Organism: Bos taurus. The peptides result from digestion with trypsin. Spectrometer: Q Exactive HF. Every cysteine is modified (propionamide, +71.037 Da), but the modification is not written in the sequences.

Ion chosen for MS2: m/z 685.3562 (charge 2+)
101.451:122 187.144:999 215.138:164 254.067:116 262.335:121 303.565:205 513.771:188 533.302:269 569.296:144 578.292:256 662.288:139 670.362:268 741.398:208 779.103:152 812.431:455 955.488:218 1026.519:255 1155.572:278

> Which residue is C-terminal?
Arginine, i.e. R.

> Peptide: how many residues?
13 residues in total.

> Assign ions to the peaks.
533.302 [y(5)]; 670.362 [y(6)]; 741.398 [y(7)]; 812.431 [y(8)]; 955.488 [y(9)]; 1026.519 [y(10)]; 513.771 [y(10)^2]; 1155.572 [y(11)]; 578.292 [y(11)^2]; 215.138 [b(2)]; 569.296 [y(11)-H2O^2]; 187.144 [a(2)]

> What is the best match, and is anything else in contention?
- TIEAE[+14.0157]AAHGTVTR - strong

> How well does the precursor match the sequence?
Computed m/z 685.3571, giving -1.4 ppm error.